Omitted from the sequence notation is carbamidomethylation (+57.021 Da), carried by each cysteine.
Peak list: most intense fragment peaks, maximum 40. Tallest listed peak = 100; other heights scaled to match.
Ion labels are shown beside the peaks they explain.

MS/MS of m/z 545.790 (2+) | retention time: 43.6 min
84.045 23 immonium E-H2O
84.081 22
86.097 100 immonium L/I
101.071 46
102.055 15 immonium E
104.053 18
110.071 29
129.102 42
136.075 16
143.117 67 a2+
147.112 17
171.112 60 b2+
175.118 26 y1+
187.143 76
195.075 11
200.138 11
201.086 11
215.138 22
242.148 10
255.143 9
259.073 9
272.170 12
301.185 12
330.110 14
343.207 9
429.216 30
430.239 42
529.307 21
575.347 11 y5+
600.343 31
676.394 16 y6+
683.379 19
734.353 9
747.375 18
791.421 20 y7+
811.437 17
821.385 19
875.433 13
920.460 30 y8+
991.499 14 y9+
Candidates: {"VAEDTSSILR": "very high, 98%"}
Modifications: none
Chemical formula: C45H79N13O18
Bonds covered: 6 of 9
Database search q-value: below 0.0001
Species: Sparus aurata
Precursor neutral mass: 1089.565 Da
Order not fixed by the main ion series: S6-L9
Likely also present: TLQM(+15.99)AVSAPR, 2+, precursor 545.29. Ions: 215.138 = b2+, 272.170 = y2+, 343.207 = y3+, 430.239 = y4+, 529.307 = y5+, 600.343 = y6+, 747.375 = y7+, 875.433 = y8+

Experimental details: The sample derives from Sparus aurata. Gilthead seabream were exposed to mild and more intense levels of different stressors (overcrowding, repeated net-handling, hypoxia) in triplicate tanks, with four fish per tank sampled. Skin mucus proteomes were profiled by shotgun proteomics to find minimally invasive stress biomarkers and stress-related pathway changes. Recorded for this sample: material: skin mucus; treatment: hypoxia. Proteolysis: trypsin. The data come from Q Exactive.